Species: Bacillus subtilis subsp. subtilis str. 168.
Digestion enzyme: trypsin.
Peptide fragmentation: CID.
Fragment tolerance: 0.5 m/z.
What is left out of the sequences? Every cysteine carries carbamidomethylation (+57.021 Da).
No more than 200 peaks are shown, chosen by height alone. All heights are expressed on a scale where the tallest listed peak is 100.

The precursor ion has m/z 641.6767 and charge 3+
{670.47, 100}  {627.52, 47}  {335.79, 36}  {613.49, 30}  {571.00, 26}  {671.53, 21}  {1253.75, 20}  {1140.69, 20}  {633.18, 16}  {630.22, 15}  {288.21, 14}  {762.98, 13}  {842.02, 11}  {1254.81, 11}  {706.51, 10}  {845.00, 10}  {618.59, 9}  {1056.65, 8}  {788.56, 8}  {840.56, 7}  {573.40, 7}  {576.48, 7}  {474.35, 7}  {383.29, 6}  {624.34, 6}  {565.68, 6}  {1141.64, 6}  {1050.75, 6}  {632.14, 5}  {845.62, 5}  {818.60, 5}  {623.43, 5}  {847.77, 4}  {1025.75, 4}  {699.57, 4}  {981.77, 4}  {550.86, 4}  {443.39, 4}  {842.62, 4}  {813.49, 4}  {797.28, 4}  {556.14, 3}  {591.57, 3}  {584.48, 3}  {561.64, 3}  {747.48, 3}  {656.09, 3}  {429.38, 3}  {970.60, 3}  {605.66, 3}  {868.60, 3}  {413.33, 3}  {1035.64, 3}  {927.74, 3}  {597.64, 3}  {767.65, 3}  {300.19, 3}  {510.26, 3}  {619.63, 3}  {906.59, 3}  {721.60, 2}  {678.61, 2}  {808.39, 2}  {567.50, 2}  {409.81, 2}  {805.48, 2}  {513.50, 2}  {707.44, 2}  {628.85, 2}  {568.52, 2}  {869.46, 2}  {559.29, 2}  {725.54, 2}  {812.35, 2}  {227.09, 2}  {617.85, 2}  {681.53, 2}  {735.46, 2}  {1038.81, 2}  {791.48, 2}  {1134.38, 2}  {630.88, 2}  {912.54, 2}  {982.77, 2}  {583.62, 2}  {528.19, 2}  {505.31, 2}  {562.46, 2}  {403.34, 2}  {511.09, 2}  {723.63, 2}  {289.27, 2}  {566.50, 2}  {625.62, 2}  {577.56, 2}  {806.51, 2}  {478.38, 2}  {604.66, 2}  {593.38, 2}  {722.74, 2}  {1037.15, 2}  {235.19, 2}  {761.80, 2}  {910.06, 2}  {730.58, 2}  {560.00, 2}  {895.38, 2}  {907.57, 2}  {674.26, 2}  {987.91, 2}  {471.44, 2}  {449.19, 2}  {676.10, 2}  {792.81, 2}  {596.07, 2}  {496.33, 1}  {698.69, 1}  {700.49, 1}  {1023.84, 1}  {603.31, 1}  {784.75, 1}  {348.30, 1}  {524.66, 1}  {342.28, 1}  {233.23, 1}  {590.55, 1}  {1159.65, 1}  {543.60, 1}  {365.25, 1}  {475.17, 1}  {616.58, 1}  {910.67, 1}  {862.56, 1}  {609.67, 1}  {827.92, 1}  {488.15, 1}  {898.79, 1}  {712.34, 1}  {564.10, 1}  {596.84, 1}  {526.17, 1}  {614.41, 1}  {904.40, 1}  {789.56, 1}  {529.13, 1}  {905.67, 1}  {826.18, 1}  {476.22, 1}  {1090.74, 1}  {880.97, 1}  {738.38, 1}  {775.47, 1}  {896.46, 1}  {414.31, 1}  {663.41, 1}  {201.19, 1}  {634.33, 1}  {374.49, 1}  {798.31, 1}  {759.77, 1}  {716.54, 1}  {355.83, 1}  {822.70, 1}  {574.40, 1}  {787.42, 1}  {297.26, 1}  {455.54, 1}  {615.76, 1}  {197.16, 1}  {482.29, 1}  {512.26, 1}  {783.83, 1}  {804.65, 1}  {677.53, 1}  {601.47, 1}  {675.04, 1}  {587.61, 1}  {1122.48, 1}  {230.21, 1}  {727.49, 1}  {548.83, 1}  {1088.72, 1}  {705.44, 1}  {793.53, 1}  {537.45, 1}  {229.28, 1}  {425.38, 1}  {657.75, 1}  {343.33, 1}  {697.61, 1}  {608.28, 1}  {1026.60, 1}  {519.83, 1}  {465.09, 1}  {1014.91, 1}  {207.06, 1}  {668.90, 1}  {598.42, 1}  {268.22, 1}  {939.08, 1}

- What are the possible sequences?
  YALTKGYLDDIPVADIR
Match probability: 99%
Lower-ranked matches: none

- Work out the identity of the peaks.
  288.21 = y2+ | 474.35 = y4+ | 573.40 = y5+ | 670.47 = y6+ | 335.79 = y6++ | 788.56 = y14++ | 845.00 = y15++ | 513.50 = b9++ | 1140.69 = b10+ | 571.00 = b10++ | 1253.75 = b11+ | 627.52 = b11++ | 725.54 = b13++ | 818.60 = b15++ | 618.59 = b11-H2O++ | 475.17 = y4+ isotope | 574.40 = y5+ isotope | 671.53 = y6+ isotope | 1141.64 = b10+ isotope | 1254.81 = b11+ isotope

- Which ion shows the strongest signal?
  The annotation at m/z 670.47 is y6+, which stands for the last 6 residues (PVADIR), charge 1+.

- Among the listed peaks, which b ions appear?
  b9, b10, b11, b13 and b15.

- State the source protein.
  ATP synthase subunit alpha (atpA, P37808), residues 438 to 454.

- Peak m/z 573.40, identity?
  m/z: 573.40 | Ion: y5+ | Description: the last 5 residues (VADIR), charge 1+